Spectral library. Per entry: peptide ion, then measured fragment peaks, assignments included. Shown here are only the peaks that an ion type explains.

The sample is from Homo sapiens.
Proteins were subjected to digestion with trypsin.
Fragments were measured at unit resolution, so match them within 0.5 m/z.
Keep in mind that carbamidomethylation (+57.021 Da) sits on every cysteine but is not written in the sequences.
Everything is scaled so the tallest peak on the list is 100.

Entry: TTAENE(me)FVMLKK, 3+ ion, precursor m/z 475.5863
120.10 | 100 [F immonium]
129.09 | 66 [y1-H2O]
130.10 | 71 [y1-NH3]
147.06 | 21 [y1]
175.05 | 53 [a2]
185.09 | 19 [b2-H2O]
203.10 | 27 [b2]
257.19 | 8 [y2-H2O]
275.18 | 31 [y2]
388.27 | 22 [y3]
517.20 | 9 [b5]
519.34 | 39 [y4]
520.34 | 14 [y4+i]
576.37 | 8 [y9(2+)]
618.44 | 40 [y5]
619.48 | 13 [y5+i]
642.31 | 9 [b6-H2O]
660.31 | 10 [b6]
765.53 | 31 [y6]
766.49 | 13 [y6+i]
908.56 | 12 [y7]
1022.59 | 14 [y8]
Chance of being right: 0.90